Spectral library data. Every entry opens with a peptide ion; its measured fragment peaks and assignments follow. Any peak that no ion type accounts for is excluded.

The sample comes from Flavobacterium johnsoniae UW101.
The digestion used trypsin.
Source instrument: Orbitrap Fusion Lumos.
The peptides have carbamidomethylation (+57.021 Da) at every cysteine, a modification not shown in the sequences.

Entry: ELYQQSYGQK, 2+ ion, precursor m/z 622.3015
'129.102': 14 "y1-18";
'130.086': 6 "y1-17";
'136.076': 100 "imm Y";
'147.113': 16 "y1";
'186.087': 6 "int. GQ";
'215.139': 76 "a2";
'225.123': 12 "b2-18";
'243.134': 24 "b2";
'257.124': 4 "int. QQ";
'258.144': 6 "y2-17";
'275.172': 4 "y2";
'292.129': 25 "int. YQ";
'315.166': 5 "y3-17";
'332.193': 27 "y3";
'388.187': 8 "b3-18";
'410.702': 7 "y7-18^2+";
'492.726': 6 "y8-17^2+";
'495.256': 17 "y4";
'582.288': 49 "y5";
'692.336': 13 "y6-18";
'693.321': 34 "y6-17";
'710.347': 49 "y6";
'820.394': 9 "y7-18";
'821.379': 55 "y7-17";
'838.405': 29 "y7";
'984.442': 5 "y8-17";
'1001.467': 53 "y8"
Reliability: 0.99

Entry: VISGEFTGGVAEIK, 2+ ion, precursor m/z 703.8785
'129.102': 31 "y1-18";
'130.086': 13 "y1-17";
'147.113': 15 "y1";
'185.165': 88 "a2";
'201.123': 19 "int. IS";
'213.160': 24 "b2";
'216.097': 10 "int. TGG";
'274.103': 12 "int. SGE";
'460.280': 15 "y4";
'673.387': 18 "y7";
'774.435': 41 "y8";
'921.506': 41 "y9";
'1107.572': 14 "y11";
'1176.589': 14 "y12-18";
'1194.599': 100 "y12"
Reliability: 0.99

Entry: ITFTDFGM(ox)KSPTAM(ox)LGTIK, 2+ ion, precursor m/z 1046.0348
'187.144': 22 "a2";
'197.128': 16 "b2-18";
'215.139': 25 "b2";
'260.197': 25 "y2";
'344.197': 26 "b3-18";
'346.140': 16 "int. FTD-18";
'364.150': 32 "int. FTD";
'418.266': 38 "y4";
'465.198': 17 "int. TFTD";
'531.350': 26 "y5";
'560.271': 16 "b5-18";
'578.284': 20 "b5";
'614.387': 21 "y6-64";
'707.340': 18 "b13^2+";
'883.524': 76 "y9-64";
'947.521': 74 "y9";
'970.555': 77 "y10-64";
'1014.030': 100 "parent-64^2+";
'1034.553': 54 "y10";
'1080.532': 23 "b10-64";
'1098.650': 35 "y11-64";
'1144.534': 25 "b10";
'1162.647': 30 "y11";
'1245.684': 16 "y12-64";
'1302.706': 48 "y13-64";
'1366.699': 16 "y13";
'1449.771': 21 "y14-64";
'1564.798': 19 "y15-64"
Reliability: 0.90